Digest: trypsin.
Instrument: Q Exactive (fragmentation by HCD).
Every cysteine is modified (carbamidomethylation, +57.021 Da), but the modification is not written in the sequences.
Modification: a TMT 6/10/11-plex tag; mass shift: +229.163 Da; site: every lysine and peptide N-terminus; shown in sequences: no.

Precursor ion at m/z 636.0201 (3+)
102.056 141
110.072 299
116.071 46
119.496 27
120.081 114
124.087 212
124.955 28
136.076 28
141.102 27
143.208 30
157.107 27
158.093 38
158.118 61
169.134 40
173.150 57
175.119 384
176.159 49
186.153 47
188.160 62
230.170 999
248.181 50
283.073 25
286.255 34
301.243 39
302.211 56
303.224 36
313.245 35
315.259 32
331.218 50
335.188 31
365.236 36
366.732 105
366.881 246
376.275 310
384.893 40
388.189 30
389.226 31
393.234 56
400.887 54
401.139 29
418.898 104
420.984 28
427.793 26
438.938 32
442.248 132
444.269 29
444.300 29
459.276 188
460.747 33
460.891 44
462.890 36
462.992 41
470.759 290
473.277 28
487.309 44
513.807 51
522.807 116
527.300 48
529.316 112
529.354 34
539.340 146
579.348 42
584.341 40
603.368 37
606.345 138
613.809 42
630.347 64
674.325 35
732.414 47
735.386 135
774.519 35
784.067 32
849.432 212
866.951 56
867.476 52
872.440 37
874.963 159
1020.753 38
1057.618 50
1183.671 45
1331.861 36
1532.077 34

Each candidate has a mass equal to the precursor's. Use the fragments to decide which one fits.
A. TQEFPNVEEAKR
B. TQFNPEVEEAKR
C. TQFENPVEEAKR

Choose C, TQFENPVEEAKR. A count of matched b and y ions gives 6 for A, 6 for B and 10 for C.

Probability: 99%
Explained peaks: E immonium (102.056), F immonium (120.081), y1-H2O (157.107), y1-NH3 (158.093), y1 (175.119), whole tag (230.170), y3++ (302.211), a1 (303.224), b1 (331.218), y4++ (366.732), b2-NH3 (442.248), b2 (459.276), y7++ (529.316), b3 (606.345), p-NH3+++ (630.347), b4 (735.386), b5 (849.432), y7 (1057.618)